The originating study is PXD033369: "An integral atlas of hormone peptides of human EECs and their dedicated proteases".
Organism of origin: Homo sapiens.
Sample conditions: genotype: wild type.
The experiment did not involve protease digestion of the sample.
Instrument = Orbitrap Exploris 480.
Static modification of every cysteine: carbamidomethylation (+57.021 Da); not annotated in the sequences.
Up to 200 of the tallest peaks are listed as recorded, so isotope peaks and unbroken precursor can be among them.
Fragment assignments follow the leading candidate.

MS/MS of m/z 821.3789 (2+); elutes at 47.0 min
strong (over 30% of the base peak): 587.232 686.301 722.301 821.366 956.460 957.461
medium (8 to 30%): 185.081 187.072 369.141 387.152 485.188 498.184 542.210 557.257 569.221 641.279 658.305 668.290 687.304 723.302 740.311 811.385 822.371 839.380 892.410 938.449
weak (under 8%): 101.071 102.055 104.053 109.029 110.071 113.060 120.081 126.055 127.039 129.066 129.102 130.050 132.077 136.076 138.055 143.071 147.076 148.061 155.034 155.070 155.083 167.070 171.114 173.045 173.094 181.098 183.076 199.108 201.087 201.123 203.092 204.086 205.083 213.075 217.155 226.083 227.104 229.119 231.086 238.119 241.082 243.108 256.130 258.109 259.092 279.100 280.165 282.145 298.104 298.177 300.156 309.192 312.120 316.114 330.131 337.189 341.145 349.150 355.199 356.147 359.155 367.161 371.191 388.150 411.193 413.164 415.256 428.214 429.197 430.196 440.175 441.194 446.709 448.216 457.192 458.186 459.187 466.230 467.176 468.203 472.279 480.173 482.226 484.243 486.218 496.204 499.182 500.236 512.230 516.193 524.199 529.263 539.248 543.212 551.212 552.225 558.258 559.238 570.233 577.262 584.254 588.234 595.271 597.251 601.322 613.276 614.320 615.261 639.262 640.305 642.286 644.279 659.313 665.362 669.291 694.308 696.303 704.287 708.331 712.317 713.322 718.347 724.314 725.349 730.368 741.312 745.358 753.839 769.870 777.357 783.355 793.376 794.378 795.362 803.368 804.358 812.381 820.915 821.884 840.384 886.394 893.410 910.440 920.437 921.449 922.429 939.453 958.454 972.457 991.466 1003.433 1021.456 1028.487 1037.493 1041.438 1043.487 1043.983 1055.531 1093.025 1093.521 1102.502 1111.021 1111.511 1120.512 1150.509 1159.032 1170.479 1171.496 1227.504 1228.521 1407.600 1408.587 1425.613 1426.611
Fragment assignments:
AG-28 internal: 101.071
a1: 102.055
AG internal: 129.066
GP internal: 155.083
AV internal: 171.114
a2: 173.094
PT-18 internal: 181.098
b2-18: 183.076
GE internal: 187.072
PT internal: 199.108
b2: 201.087
TV internal: 201.123
y2: 217.155
PE internal: 227.104
GPT-18 internal: 238.119
EE-18 internal: 241.082
GPT internal: 256.130
b3: 258.109
EE internal: 259.092
PTV-18 internal: 280.165
EAV-18 internal: 282.145
GEE-18 internal: 298.104
PTV internal: 298.177
EAV internal: 300.156
EEA-18 internal: 312.120
GEE internal: 316.114
EEA internal: 330.131
GPTV internal: 355.199
PEE internal: 356.147
a4: 359.155
b4-18: 369.141
b4: 387.152
y4: 415.256
EEAV internal: 429.197
y5: 472.279
PEEE internal: 485.188
b5-18: 498.184
b5: 516.193
PEEEG internal: 542.210
PEEEG internal iso1: 543.212
a6: 559.238
b6-18: 569.221
b6: 587.232
b6 iso1: 588.234
y6: 601.322
PEEEGP internal: 639.262
a7: 658.305
a7 iso1: 659.313
b7-18: 668.290
b7-18 iso1: 669.291
b7: 686.301
b7 iso1: 687.304
y7: 730.368
b8: 783.355
y9-18: 938.449
y9-18 iso1: 939.453
y9: 956.460
y9 iso1: 957.461
b10: 1041.438
y10: 1055.531
b11: 1170.479
b12: 1227.504
b14-18: 1407.600
b14: 1425.613
b14 iso1: 1426.611
Top hit: EAGEEAVPEEEGPTVV (99%)
PTMs: none
Chemical formula: C69H108N16O30
Theoretical neutral mass: 1640.7417 Da
Cleavages seen: 12 of 15
Organism: Homo sapiens